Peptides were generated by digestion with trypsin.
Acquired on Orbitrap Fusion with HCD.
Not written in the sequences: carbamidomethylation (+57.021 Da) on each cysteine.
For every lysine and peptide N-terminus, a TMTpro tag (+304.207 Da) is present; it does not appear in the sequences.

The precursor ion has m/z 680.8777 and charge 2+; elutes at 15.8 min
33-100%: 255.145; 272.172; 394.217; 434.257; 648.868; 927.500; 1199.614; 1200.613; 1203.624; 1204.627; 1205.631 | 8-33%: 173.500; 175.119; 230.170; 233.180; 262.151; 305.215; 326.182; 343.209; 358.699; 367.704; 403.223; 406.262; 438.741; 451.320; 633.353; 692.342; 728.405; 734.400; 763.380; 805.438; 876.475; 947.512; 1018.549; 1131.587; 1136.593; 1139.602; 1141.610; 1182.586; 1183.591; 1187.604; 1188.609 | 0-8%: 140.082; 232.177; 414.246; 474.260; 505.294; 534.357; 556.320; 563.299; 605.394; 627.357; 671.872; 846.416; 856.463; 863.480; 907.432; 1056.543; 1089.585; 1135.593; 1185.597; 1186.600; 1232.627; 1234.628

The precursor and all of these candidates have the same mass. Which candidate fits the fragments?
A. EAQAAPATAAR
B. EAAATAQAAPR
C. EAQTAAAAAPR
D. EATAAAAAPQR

Answer: C
Matching the b and y ions to the spectrum gives 7 for A, 11 for B, 18 for C and 5 for D.

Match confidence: high, 99%
Annotation:
- y1, 175.119
- y2-NH3, 255.145
- y2, 272.172
- tag ion, 305.215
- y3-NH3, 326.182
- y3, 343.209
- a1, 406.262
- y4, 414.246
- b1, 434.257
- b2, 505.294
- y6, 556.320
- y7, 627.357
- b3, 633.353
- prec-H2O 2+, 671.872
- y8, 728.405
- b4, 734.400
- b5, 805.438
- y9, 856.463
- b6, 876.475
- y10, 927.500
- b7, 947.512
- b8, 1018.549
- b9, 1089.585